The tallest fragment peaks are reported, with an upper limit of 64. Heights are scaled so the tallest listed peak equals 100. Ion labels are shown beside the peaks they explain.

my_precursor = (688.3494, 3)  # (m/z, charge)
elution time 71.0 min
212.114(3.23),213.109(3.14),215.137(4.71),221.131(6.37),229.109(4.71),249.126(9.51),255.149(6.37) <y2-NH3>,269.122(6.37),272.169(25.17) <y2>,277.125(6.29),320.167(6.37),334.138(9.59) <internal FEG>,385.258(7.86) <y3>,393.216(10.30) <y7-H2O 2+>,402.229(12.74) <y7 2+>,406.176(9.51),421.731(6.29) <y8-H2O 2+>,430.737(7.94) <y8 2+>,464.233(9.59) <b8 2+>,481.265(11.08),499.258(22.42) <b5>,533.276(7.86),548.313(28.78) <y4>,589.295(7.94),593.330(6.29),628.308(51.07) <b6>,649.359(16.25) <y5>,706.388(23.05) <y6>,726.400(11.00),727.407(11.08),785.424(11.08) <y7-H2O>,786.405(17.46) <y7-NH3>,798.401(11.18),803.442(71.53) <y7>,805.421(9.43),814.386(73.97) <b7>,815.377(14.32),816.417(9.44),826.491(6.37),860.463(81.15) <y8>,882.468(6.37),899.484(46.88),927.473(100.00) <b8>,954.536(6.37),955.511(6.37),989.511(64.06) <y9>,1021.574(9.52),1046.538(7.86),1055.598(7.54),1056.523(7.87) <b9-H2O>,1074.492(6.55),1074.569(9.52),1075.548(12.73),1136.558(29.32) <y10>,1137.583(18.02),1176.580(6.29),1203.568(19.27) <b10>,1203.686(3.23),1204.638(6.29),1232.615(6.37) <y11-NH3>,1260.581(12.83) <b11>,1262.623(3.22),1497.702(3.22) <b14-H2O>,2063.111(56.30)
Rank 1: RVAGDEWLFEGPGTYIPR - 99%
Chemical formula: C95H139N25O27 | Mass error: -0.4 ppm | Intensity explained: 66% | Bonds covered: 12 of 17 | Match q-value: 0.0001 | Neutral mass: 2062.026 Da | Order not shown by the fragments: R1-D5, P17-R18

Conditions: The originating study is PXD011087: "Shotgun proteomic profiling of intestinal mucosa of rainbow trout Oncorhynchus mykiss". Organism(s): Oncorhynchus mykiss. Sample conditions: material: posterior intestinal mucosa; treatment: mock exposure (sterile tryptic soya broth); time: 3 days post exposure; extract: FASP tryptic digest. Proteins were cut into peptides with trypsin. Instrument for these spectra: TripleTOF 5600.